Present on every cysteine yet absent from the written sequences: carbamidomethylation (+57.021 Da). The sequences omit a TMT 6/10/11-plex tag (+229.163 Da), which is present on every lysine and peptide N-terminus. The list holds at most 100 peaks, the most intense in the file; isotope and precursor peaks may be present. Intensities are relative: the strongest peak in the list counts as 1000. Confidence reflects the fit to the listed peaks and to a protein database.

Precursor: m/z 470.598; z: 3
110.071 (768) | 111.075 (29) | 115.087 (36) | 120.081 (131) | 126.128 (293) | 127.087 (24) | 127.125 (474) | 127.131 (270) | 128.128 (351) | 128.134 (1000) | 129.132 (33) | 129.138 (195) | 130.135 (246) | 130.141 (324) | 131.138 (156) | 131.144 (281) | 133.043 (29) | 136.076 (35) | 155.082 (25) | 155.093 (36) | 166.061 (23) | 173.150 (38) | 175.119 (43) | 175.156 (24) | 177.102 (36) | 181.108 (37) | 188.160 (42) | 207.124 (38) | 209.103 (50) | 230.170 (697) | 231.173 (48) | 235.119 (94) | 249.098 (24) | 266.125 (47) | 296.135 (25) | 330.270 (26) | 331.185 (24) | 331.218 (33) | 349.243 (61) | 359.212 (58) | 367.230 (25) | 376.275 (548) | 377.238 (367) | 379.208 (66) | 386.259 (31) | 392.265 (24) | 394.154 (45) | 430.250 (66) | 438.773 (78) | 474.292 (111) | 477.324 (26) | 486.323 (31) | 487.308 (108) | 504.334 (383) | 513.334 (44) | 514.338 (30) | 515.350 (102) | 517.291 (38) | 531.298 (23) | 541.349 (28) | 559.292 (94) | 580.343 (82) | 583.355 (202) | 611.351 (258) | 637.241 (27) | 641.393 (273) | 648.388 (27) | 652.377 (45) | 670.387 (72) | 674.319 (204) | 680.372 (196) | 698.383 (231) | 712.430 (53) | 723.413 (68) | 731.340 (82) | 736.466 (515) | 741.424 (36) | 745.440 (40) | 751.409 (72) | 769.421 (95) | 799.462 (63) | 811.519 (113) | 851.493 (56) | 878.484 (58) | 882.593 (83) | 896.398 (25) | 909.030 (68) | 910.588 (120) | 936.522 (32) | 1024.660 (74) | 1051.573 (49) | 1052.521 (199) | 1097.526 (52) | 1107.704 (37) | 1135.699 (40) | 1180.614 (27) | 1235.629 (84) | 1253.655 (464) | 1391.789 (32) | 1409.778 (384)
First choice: EAEDGFRK (secure, 99%)
PTMs: only the fixed ones; Formula: C56[13C]8H102N14[15N]2O19; Monoisotopic mass: 1408.7716 Da; Bonds covered: 6 of 7; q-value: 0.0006; Observed mass: 1408.772 Da; Residues whose order the peaks leave open: F6-R7
Identified fragments: imm F (120.081); reporter (126.128); reporter (127.125); reporter (127.131); reporter (128.128); reporter (128.134); reporter (129.132); reporter (129.138); reporter (130.135); reporter (130.141); reporter (131.138); reporter (131.144); cleaved tag (230.170); cleaved tag isotope (231.173); a1 (331.218); b1 (359.212); y1 (376.275); b2 (430.250); y2-NH3 (515.350); a3 (531.298); b3 (559.292); b4 (674.319); b5 (731.340); y4 (736.466); y5 (851.493); y7 (1051.573); parent (1409.778)

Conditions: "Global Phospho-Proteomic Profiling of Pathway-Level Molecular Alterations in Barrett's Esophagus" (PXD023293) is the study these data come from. Sample: Homo sapiens. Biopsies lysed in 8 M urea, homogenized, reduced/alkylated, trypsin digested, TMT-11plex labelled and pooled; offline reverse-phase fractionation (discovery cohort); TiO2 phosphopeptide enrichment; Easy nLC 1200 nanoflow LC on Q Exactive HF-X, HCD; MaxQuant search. The sample: material: esophageal biopsy; multiplexed: Barrett's esophagus, paired adjacent normal and non-Barrett's control biopsies. Protease used: trypsin. For these measurements the instrument was Q Exactive HF-X. Fragments with a clear isotope pattern were recalculated as singly charged ions.